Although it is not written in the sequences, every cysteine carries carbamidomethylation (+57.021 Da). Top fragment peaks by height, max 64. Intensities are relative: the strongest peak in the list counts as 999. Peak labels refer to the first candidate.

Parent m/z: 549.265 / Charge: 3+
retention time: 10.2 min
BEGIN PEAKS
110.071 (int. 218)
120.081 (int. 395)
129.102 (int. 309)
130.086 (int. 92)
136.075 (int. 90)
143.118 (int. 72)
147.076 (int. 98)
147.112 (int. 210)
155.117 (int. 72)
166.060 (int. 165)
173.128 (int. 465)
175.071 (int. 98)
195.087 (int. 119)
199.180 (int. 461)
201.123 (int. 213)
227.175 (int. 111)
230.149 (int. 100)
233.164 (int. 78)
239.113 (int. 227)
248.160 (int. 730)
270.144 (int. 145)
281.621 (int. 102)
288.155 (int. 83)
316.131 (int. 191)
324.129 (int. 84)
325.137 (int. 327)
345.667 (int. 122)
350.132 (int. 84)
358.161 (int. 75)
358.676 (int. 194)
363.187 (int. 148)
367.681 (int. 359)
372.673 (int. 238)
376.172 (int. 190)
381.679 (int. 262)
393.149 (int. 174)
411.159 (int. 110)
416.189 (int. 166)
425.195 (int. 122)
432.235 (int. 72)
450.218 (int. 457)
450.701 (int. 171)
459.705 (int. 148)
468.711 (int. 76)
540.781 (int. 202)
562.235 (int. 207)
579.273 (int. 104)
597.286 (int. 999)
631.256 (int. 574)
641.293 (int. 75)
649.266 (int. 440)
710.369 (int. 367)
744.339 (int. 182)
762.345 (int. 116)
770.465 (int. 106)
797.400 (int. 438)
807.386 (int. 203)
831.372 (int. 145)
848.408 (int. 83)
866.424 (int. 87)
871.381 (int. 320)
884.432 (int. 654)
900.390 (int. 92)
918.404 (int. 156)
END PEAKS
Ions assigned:
y1 +K	147.112
y2 +T	248.160
y3 +D	363.187
y4 +S	450.218
y5 +F	597.286
y6 +L	710.369
y7 +S	797.400
y8 +S	884.432
b2 +TH	239.113
b3 +H	376.172
b5 +GE	562.235
b5^2+	281.621
b6 +S	649.266
b6^2+	325.137
b7 +I	762.345
b7^2+	381.679
b8^2+ +S	425.195
b9^2+ +S	468.711
y1-H2O	129.102
y1-NH3	130.086
y2-H2O	230.149
y5-H2O	579.273
y8-H2O	866.424
b3-H2O	358.161
b6-H2O	631.256
b6-H2O^2+	316.131
b7-H2O	744.339
b7-H2O^2+	372.673
b8-H2O	831.372
b8-H2O^2+	416.189
b9-H2O	918.404
b9-H2O^2+	459.705
internal SS-CO	147.076
internal SI-CO	173.128
internal SS	175.071
internal HG	195.087
internal SI	201.123
internal SIS-H2O	270.144
internal SIS	288.155
internal HGE	324.129
internal FSD	350.132
internal HGES	411.159
H immonium	110.071
F immonium	120.081
Match: THHGESISSLFSDTK
Posterior probability: 99%
Mods: none
Molecular formula: C70H108N20O26
Matched intensity: 77%
Bonds covered: 12 of 14
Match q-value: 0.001
Protein match: Ribose-phosphate pyrophosphokinase A (prsA, Q54PA9)
Residues: 303-317
Measured neutral mass: 1644.773 Da

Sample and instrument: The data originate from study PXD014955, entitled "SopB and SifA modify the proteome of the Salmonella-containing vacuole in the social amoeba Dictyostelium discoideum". Species listed for the study: Dictyostelium discoideum and Salmonella enterica subsp. enterica serovar Typhimurium str. 14028S. The study asks how the Salmonella Typhimurium effectors SopB and SifA remodel the Salmonella-containing vacuole in the amoeba Dictyostelium discoideum. Fractions enriched in the vacuoles were isolated from amoebae infected with wild-type, sopB or sifA bacteria and analysed by gel-fractionated shotgun proteomics. Protease for the digest: trypsin. Acquisition details: instrument Q Exactive, fragmentation HCD.